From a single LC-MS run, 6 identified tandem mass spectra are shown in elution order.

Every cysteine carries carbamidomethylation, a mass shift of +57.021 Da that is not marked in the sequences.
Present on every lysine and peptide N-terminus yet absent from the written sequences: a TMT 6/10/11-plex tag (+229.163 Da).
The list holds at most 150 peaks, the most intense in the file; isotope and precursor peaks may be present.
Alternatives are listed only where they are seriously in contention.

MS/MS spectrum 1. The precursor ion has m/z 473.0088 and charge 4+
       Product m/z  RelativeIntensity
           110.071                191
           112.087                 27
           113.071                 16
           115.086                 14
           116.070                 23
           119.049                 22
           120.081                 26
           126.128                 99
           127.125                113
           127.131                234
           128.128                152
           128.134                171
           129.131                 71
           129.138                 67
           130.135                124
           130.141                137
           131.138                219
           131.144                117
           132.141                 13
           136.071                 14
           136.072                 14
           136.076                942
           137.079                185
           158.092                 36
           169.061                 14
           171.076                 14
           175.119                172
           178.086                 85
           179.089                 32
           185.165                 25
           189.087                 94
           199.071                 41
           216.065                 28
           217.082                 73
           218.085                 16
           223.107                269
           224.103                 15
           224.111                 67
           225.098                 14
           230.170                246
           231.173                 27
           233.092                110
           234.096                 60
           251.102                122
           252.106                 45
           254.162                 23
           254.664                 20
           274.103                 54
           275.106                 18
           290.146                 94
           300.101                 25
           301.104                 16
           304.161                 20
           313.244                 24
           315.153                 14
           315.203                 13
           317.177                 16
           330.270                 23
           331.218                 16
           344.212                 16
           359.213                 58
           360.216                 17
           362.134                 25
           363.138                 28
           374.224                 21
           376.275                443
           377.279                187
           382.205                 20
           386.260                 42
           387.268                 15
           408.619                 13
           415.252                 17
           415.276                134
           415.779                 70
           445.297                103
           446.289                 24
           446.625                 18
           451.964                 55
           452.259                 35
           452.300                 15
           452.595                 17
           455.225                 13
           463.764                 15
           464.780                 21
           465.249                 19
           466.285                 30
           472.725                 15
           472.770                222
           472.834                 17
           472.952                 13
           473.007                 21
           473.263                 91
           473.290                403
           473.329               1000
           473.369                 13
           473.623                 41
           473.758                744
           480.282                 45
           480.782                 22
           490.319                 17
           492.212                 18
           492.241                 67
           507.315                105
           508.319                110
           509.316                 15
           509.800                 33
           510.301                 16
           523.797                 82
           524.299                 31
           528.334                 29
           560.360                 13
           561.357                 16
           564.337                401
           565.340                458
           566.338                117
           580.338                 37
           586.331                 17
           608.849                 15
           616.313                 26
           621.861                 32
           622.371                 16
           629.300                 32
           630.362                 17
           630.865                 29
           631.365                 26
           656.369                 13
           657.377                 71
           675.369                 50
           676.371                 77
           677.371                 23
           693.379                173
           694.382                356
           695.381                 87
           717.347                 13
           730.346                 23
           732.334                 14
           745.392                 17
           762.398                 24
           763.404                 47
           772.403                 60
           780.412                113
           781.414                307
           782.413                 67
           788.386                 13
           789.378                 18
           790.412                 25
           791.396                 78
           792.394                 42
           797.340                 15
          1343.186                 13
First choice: KENESLTHSTER
Match confidence: high, 90%
Mods: only the fixed ones | Calculated monoisotopic mass: 1888.0056 Da | Organism: Mus musculus
Annotated peaks: 175.119: y1; 304.161: y2; 492.241: y4; 629.300: y5; 315.153: y5^2; 730.346: y6; 480.282: b4^2; 523.797: b5^2; 580.338: b6^2; 630.865: b7^2; 158.092: y1-17; 621.861: b7-18^2; 473.007: parent^4; 110.071: Imm-H; 112.087: Imm-R-17; 230.170: whole tag; 126.128: reporter ion; 127.125: reporter ion; 127.131: reporter ion; 128.128: reporter ion; 128.134: reporter ion; 129.131: reporter ion; 129.138: reporter ion; 130.135: reporter ion; 130.141: reporter ion; 131.138: reporter ion; 131.144: reporter ion; 132.141: reporter ion 13C; 231.173: whole tag 13C; 480.782: b4^2 13C; 524.299: b5^2 13C; 631.365: b7^2 13C

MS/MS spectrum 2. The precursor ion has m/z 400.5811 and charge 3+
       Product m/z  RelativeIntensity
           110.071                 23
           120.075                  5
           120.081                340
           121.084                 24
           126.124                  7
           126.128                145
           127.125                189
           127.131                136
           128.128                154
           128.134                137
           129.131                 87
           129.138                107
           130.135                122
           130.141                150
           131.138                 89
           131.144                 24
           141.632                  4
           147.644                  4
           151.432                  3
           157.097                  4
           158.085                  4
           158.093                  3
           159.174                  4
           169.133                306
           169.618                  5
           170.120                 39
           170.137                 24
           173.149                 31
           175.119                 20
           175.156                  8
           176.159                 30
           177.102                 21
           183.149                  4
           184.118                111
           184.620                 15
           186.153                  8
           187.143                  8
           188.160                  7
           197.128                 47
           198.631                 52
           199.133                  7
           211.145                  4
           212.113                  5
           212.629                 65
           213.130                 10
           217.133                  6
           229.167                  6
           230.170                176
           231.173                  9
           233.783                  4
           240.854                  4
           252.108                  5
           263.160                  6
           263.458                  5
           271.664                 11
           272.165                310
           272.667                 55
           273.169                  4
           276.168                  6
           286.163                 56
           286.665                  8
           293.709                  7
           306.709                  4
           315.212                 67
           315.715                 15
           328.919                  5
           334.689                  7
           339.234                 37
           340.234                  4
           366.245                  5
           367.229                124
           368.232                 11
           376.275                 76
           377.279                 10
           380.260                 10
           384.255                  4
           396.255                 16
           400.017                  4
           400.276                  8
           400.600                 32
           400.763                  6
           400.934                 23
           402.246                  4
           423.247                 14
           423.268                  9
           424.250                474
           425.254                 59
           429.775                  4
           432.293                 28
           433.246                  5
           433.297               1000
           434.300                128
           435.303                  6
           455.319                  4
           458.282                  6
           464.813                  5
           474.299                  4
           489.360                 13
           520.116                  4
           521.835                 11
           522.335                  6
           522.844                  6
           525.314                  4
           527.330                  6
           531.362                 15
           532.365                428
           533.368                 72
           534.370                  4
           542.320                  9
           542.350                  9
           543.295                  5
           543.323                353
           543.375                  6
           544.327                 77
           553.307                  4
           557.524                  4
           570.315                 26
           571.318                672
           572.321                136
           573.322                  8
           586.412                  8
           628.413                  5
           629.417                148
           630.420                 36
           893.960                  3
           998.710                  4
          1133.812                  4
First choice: HGFPVGK
Match confidence: very high, 99%
Mods: only the fixed ones | Calculated monoisotopic mass: 1198.7228 Da | Organism: Mus musculus
Annotated peaks: 376.275: y1; 433.297: y2; 532.365: y3; 629.417: y4; 315.212: y4^2; 367.229: b1; 184.118: b1^2; 424.250: b2; 212.629: b2^2; 571.318: b3; 286.163: b3^2; 334.689: b4^2; 553.307: b3-18; 339.234: a1; 396.255: a2; 543.323: a3; 157.097: internal-VG; 169.133: internal-PV-28; 197.128: internal-PV; 110.071: Imm-H; 120.081: Imm-F; 230.170: whole tag; 126.124: reporter ion; 126.128: reporter ion; 127.125: reporter ion; 127.131: reporter ion; 128.128: reporter ion; 128.134: reporter ion; 129.131: reporter ion; 129.138: reporter ion; 130.135: reporter ion; 130.141: reporter ion; 131.138: reporter ion; 131.144: reporter ion; 121.084: Imm-F 13C; 170.137: internal-PV-28 13C; 184.620: b1^2 13C; 213.130: b2^2 13C; 231.173: whole tag 13C; 286.665: b3^2 13C; 315.715: y4^2 13C; 340.234: a1 13C; 368.232: b1 13C; 377.279: y1 13C; 425.254: b2 13C; 434.300: y2 13C; 435.303: y2 13C2; 533.368: y3 13C; 534.370: y3 13C2; 544.327: a3 13C; 572.321: b3 13C; 573.322: b3 13C2; 630.420: y4 13C

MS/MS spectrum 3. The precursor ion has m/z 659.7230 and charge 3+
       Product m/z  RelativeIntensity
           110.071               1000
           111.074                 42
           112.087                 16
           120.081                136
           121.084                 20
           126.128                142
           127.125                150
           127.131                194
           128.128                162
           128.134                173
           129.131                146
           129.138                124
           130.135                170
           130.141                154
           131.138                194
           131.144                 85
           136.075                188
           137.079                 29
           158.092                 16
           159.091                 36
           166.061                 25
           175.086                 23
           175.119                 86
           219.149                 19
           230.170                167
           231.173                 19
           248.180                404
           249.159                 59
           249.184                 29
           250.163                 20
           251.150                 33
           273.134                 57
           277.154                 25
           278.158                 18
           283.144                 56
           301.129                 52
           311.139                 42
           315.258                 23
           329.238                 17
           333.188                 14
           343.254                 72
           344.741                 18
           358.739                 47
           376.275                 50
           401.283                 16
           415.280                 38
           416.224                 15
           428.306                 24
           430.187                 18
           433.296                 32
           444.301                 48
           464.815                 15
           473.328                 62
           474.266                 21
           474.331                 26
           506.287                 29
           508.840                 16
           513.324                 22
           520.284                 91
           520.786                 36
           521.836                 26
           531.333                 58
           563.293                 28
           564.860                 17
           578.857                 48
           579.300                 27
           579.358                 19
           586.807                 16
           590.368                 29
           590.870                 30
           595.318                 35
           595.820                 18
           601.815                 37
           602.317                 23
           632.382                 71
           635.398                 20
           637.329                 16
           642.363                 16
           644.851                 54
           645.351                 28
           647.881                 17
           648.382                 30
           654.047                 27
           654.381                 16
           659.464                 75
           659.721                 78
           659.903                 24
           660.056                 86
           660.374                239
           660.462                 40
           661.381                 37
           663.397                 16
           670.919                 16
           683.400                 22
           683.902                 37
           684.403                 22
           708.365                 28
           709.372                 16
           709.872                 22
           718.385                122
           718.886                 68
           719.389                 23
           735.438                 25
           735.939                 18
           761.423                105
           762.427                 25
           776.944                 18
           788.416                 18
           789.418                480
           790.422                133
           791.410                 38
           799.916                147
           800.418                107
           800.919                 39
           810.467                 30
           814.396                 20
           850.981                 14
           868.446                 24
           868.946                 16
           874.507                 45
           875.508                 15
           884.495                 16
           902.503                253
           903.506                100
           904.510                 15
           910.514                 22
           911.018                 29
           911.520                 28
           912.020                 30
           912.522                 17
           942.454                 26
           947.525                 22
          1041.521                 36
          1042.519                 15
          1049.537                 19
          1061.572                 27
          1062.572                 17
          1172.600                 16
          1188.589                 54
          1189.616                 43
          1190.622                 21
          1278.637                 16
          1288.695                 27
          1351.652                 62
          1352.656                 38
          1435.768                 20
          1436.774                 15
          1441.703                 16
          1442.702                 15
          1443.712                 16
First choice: KELVNNLAEIYGR
Match confidence: high, 90%
Mods: only the fixed ones | Calculated monoisotopic mass: 1976.1461 Da | Organism: Mus musculus
Annotated peaks: 175.119: y1; 637.329: y5; 708.365: y6; 1049.537: y9; 358.739: b2^2; 415.280: b3^2; 464.815: b4^2; 521.836: b5^2; 578.857: b6^2; 635.398: b7^2; 670.919: b8^2; 735.438: b9^2; 158.092: y1-17; 513.324: b5-17^2; 654.047: parent-17^3; 659.721: parent^3; 112.087: Imm-R-17; 136.075: Imm-Y; 230.170: whole tag; 126.128: reporter ion; 127.125: reporter ion; 127.131: reporter ion; 128.128: reporter ion; 128.134: reporter ion; 129.131: reporter ion; 129.138: reporter ion; 130.135: reporter ion; 130.141: reporter ion; 131.138: reporter ion; 131.144: reporter ion; 137.079: Imm-Y 13C; 231.173: whole tag 13C; 579.358: b6^2 13C; 654.381: parent-17^3 13C; 660.056: parent^3 13C; 709.372: y6 13C; 735.939: b9^2 13C

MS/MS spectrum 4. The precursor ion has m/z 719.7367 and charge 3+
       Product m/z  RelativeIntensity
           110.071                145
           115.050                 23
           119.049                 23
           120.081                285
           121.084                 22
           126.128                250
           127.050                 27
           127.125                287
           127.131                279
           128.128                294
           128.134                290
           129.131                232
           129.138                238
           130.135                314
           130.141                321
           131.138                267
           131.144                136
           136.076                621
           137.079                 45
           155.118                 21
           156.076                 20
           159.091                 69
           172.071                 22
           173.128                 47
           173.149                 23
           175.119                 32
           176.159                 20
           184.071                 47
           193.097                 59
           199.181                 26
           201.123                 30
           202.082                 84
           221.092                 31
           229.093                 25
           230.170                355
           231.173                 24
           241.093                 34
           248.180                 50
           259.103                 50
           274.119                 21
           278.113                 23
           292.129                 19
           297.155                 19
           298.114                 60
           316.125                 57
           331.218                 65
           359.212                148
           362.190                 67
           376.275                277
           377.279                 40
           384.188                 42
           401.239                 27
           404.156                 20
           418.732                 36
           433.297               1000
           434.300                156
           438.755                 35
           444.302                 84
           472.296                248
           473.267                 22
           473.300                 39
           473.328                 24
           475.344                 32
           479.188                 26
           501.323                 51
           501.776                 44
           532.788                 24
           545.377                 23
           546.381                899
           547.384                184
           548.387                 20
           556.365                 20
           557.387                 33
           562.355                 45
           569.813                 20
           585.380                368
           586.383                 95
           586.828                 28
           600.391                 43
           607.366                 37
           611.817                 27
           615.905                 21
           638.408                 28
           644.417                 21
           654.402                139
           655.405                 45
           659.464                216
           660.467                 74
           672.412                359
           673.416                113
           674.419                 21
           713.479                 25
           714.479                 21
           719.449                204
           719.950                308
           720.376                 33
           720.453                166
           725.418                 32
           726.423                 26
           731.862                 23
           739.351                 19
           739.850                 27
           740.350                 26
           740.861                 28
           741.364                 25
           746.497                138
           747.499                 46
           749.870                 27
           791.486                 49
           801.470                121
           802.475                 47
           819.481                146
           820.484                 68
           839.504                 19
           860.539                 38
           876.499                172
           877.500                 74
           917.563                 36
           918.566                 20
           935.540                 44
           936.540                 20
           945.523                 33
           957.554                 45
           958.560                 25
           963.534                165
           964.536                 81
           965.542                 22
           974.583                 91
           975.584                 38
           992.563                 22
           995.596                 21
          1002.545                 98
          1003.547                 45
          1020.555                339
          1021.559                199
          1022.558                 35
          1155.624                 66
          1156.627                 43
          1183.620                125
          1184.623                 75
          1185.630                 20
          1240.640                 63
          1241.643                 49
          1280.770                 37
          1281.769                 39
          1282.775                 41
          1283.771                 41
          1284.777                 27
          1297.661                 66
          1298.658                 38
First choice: EIISFGSGYGGNSLLGK
Match confidence: very high, 99%
Mods: only the fixed ones | Calculated monoisotopic mass: 2156.1883 Da | Organism: Mus musculus
Annotated peaks: 376.275: y1; 433.297: y2; 546.381: y3; 659.464: y4; 746.497: y5; 860.539: y6; 917.563: y7; 974.583: y8; 359.212: b1; 472.296: b2; 585.380: b3; 672.412: b4; 819.481: b5; 876.499: b6; 963.534: b7; 1020.555: b8; 1183.620: b9; 1240.640: b10; 1297.661: b11; 957.554: y8-17; 654.402: b4-18; 801.470: b5-18; 945.523: b7-18; 1002.545: b8-18; 331.218: a1; 444.302: a2; 557.387: a3; 644.417: a4; 791.486: a5; 935.540: a7; 992.563: a8; 1155.624: a9; 115.050: internal-GG; 172.071: internal-GN; 173.128: internal-IS-28; 184.071: internal-NS-18; 193.097: internal-GY-28; 201.123: internal-IS; 202.082: internal-NS; 221.092: internal-GY; 229.093: internal-GGN; 241.093: internal-GNS-18; 259.103: internal-GNS; 274.119: internal-SFG-18; 278.113: internal-GYG; 292.129: internal-SFG; 316.125: internal-GGNS; 120.081: Imm-F; 136.076: Imm-Y; 230.170: whole tag; 126.128: reporter ion; 127.125: reporter ion; 127.131: reporter ion; 128.128: reporter ion; 128.134: reporter ion; 129.131: reporter ion; 129.138: reporter ion; 130.135: reporter ion; 130.141: reporter ion; 131.138: reporter ion; 131.144: reporter ion; 121.084: Imm-F 13C; 137.079: Imm-Y 13C; 231.173: whole tag 13C; 377.279: y1 13C; 434.300: y2 13C; 473.300: b2 13C; 547.384: y3 13C; 548.387: y3 13C2; 586.383: b3 13C; 655.405: b4-18 13C; 660.467: y4 13C; 673.416: b4 13C; 674.419: b4 13C2; 747.499: y5 13C; 802.475: b5-18 13C; 820.484: b5 13C; 877.500: b6 13C; 918.566: y7 13C; 936.540: a7 13C; 958.560: y8-17 13C; 964.536: b7 13C; 965.542: b7 13C2; 975.584: y8 13C; 1003.547: b8-18 13C; 1021.559: b8 13C; 1022.558: b8 13C2; 1156.627: a9 13C; 1184.623: b9 13C; 1185.630: b9 13C2; 1241.643: b10 13C; 1298.658: b11 13C

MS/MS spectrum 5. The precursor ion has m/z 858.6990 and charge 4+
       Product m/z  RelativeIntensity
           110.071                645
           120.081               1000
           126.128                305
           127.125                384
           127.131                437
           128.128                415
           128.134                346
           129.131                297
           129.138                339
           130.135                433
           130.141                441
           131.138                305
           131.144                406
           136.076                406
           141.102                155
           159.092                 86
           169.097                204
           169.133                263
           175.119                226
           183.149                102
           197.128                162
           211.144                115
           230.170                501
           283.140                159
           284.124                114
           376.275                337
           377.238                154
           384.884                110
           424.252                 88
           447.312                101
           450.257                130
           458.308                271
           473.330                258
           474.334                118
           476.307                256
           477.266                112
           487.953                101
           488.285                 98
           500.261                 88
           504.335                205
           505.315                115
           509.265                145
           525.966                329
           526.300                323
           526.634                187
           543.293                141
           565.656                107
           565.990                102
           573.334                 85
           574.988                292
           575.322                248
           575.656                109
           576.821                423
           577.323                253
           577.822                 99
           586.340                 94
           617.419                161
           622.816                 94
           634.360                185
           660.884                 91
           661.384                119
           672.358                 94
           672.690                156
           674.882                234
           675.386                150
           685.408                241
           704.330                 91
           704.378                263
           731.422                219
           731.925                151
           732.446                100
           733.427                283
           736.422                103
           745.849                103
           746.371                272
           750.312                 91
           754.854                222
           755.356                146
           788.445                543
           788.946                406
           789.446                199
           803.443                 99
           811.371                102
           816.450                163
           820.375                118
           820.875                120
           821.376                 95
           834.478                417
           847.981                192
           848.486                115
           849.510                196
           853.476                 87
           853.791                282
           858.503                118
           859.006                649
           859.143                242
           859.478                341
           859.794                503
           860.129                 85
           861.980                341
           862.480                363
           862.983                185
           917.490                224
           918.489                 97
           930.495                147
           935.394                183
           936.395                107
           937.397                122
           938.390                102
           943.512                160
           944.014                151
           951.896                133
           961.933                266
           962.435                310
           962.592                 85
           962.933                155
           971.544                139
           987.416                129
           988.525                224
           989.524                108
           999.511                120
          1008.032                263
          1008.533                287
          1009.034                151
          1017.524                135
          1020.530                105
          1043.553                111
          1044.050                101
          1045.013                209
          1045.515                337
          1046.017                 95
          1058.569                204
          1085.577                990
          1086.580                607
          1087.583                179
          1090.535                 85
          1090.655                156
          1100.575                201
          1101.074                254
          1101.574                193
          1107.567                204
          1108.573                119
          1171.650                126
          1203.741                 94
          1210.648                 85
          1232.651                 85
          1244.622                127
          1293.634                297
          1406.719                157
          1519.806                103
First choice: GHNCPKPVLNFYEANFPANVMDVIAR
Match confidence: very high, 99%
Mods: only the fixed ones | Calculated monoisotopic mass: 3430.7684 Da
Annotated peaks: 175.119: y1; 458.308: y4; 573.334: y5; 704.378: y6; 803.443: y7; 917.490: y8; 988.525: y9; 1085.577: y10; 543.293: y10^2; 1232.651: y11; 424.252: b2; 576.821: b6^2; 384.884: b6^3; 674.882: b8^2; 450.257: b8^3; 731.422: b9^2; 487.953: b9^3; 788.445: b10^2; 525.966: b10^3; 861.980: b11^2; 574.988: b11^3; 943.512: b12^2; 1008.032: b13^2; 672.358: b13^3; 1043.553: b14^2; 1100.575: b15^2; 999.511: b13-17^2; 141.102: internal-PA-28; 169.097: internal-PA; 169.133: internal-PV-28; 197.128: internal-PV; 283.140: internal-PAN; 110.071: Imm-H; 120.081: Imm-F; 136.076: Imm-Y; 230.170: whole tag; 126.128: reporter ion; 127.125: reporter ion; 127.131: reporter ion; 128.128: reporter ion; 128.134: reporter ion; 129.131: reporter ion; 129.138: reporter ion; 130.135: reporter ion; 130.141: reporter ion; 131.138: reporter ion; 131.144: reporter ion; 488.285: b9^3 13C; 526.300: b10^3 13C; 526.634: b10^3 13C2; 575.322: b11^3 13C; 575.656: b11^3 13C2; 577.323: b6^2 13C; 577.822: b6^2 13C2; 672.690: b13^3 13C; 675.386: b8^2 13C; 731.925: b9^2 13C; 788.946: b10^2 13C; 789.446: b10^2 13C2; 862.480: b11^2 13C; 862.983: b11^2 13C2; 918.489: y8 13C; 944.014: b12^2 13C; 989.524: y9 13C; 1008.533: b13^2 13C; 1009.034: b13^2 13C2; 1044.050: b14^2 13C; 1086.580: y10 13C; 1087.583: y10 13C2; 1101.074: b15^2 13C; 1101.574: b15^2 13C2

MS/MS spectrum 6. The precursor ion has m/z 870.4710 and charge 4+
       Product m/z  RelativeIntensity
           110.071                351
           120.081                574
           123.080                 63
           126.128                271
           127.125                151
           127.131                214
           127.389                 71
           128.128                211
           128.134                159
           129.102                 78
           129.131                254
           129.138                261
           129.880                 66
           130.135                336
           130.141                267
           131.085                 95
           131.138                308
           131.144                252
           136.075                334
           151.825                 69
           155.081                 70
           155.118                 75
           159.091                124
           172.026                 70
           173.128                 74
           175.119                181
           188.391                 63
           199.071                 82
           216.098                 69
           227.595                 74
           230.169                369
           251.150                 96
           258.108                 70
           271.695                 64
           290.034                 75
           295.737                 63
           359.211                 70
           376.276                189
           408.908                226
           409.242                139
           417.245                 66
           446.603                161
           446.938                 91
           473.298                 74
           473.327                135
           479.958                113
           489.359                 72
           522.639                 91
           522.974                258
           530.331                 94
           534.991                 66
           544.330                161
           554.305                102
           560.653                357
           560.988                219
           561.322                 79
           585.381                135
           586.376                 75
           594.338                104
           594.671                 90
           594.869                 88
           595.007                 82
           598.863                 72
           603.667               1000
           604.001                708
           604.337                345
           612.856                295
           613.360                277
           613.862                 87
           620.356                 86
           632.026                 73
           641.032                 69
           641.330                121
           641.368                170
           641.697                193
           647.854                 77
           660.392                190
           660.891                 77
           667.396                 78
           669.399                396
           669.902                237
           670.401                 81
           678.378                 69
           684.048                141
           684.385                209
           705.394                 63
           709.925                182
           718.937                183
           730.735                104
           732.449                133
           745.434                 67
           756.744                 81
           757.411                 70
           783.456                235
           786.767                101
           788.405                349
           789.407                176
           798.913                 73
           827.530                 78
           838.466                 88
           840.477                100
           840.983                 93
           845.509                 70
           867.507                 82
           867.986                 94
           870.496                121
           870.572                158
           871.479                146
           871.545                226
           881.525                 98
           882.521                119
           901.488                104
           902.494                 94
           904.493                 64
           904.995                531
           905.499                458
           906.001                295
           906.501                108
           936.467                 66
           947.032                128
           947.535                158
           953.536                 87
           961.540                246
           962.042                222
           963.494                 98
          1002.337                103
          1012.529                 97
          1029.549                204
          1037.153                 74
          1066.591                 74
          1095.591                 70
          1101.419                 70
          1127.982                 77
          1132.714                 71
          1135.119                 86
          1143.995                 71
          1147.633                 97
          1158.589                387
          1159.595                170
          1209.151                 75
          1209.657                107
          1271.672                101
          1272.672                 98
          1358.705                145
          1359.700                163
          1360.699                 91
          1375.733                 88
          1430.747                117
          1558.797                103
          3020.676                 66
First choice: ADKQSVHLVENEIQASIEQIFSHLER
Match confidence: very high, 99%
Mods: only the fixed ones | Calculated monoisotopic mass: 3477.8622 Da | Organism: Mus musculus
Annotated peaks: 175.119: y1; 417.245: y3; 554.305: y4; 641.330: y5; 788.405: y6; 901.488: y7; 1029.549: y8; 1158.589: y9; 1271.672: y10; 1358.705: y11; 544.330: b6^2; 612.856: b7^2; 408.908: b7^3; 669.399: b8^2; 446.603: b8^3; 718.937: b9^2; 783.456: b10^2; 522.639: b10^3; 840.477: b11^2; 560.653: b11^3; 904.995: b12^2; 603.667: b12^3; 961.540: b13^2; 641.368: b13^3; 684.048: b14^3; 1012.529: y8-17; 660.392: b8-18^2; 709.925: b9-18^2; 1095.591: b16-18^2; 216.098: internal-QS; 251.150: internal-HL; 258.108: internal-EQ; 110.071: Imm-H; 120.081: Imm-F; 230.169: whole tag; 126.128: reporter ion; 127.125: reporter ion; 127.131: reporter ion; 128.128: reporter ion; 128.134: reporter ion; 129.131: reporter ion; 129.138: reporter ion; 130.135: reporter ion; 130.141: reporter ion; 131.138: reporter ion; 131.144: reporter ion; 409.242: b7^3 13C; 446.938: b8^3 13C; 560.988: b11^3 13C; 561.322: b11^3 13C2; 604.001: b12^3 13C; 604.337: b12^3 13C2; 613.360: b7^2 13C; 613.862: b7^2 13C2; 641.697: b13^3 13C; 660.891: b8-18^2 13C; 669.902: b8^2 13C; 670.401: b8^2 13C2; 684.385: b14^3 13C; 789.407: y6 13C; 840.983: b11^2 13C; 902.494: y7 13C; 905.499: b12^2 13C; 906.001: b12^2 13C2; 906.501: b12^2 13C3; 962.042: b13^2 13C; 1159.595: y9 13C; 1272.672: y10 13C; 1359.700: y11 13C; 1360.699: y11 13C2

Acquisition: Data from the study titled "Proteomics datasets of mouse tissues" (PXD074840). Taxon: Mus musculus. The digesting enzyme was trypsin. Setup: Orbitrap Exploris 240, HCD.